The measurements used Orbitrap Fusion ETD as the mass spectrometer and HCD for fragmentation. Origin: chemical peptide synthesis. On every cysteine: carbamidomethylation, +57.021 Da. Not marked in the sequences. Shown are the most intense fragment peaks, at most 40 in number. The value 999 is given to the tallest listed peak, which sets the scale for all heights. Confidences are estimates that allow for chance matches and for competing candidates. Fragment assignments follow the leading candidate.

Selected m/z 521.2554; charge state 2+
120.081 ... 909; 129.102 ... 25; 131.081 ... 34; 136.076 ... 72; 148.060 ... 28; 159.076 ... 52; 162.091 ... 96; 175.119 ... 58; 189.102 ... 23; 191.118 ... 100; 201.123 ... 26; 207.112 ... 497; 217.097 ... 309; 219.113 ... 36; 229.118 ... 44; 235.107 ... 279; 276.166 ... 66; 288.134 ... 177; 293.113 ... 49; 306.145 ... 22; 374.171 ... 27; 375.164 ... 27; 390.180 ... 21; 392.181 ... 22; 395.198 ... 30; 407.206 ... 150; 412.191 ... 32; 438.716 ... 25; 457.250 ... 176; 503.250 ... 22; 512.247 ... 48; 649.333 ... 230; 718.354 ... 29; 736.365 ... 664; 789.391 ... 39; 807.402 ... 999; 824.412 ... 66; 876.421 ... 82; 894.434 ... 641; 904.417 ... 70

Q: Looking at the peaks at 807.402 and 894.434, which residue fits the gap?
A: The residue matching the gap of 87.032 is serine (S), residue mass 87.032.

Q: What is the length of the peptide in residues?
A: 9 residues long.

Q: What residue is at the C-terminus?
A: Residue: arginine (R).

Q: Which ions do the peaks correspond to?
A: y1 175.119 | y2 276.166 | y3 407.206 | y5 649.333 | y6 736.365 | y7 807.402 | y8 894.434 | b2 235.107 | b3 306.145 | y3-NH3 390.180 | y6-H2O 718.354 | y7-H2O 789.391 | y7-H2O++ 395.198 | y8-H2O 876.421 | y8-H2O++ 438.716 | b2-H2O 217.097 | b3-H2O 288.134 | b4-H2O 375.164 | a2 207.112 | precursor-H2O++ 512.247 | internal-SA-CO 131.081 | internal-SA 159.076 | internal-ELM 374.171 | F immonium 120.081

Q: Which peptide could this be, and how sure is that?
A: FSASELMTR
Confidence: firm

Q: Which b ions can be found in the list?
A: b2 and b3.

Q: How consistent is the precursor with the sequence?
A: Calculation gives m/z 521.2553, hence an error of +0.2 ppm.

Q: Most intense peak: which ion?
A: The peak at m/z 807.402 comes from y7, that is, the last 7 residues (ASELMTR), charge 1+.

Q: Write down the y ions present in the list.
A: y1, y2, y3, y5, y6, y7 and y8.